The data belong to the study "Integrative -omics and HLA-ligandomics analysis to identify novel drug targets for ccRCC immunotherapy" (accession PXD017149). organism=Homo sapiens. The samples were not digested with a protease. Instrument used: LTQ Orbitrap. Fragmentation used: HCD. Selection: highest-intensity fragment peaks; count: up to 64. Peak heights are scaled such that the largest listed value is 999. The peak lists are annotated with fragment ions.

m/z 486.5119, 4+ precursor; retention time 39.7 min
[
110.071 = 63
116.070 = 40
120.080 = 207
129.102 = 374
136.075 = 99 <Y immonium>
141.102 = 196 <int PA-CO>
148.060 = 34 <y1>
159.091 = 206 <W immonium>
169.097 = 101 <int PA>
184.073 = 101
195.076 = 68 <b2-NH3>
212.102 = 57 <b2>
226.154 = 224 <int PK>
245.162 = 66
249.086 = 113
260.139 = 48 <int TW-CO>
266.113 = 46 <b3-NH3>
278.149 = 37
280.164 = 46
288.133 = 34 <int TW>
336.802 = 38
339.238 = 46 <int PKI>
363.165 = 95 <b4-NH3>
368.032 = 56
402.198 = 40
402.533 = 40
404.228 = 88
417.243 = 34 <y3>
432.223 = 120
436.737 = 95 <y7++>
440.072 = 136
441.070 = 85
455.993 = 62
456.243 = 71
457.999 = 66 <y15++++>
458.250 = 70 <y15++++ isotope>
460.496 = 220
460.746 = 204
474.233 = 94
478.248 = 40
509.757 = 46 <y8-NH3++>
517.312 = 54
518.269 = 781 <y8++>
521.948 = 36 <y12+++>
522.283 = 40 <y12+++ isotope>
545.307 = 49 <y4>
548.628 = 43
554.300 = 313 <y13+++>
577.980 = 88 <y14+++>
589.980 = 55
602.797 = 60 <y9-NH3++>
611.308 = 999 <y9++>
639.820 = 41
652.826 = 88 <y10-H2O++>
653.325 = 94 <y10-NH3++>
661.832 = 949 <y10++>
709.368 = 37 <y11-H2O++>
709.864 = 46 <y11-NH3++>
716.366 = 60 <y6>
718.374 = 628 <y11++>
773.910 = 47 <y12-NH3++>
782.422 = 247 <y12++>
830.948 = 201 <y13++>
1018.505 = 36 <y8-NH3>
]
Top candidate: NPAPKITWYRNGQRLE - confident, 99%
Chemical formula: C87H135N27O24
Theoretical neutral mass: 1942.0173 Da
Mass error: +0.6 ppm
Matched intensity: 72%
Bond coverage: 13 of 15
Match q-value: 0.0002
Protein match: Basal cell adhesion molecule (BCAM, P50895)
Protein positions: 178-193
Organism: Homo sapiens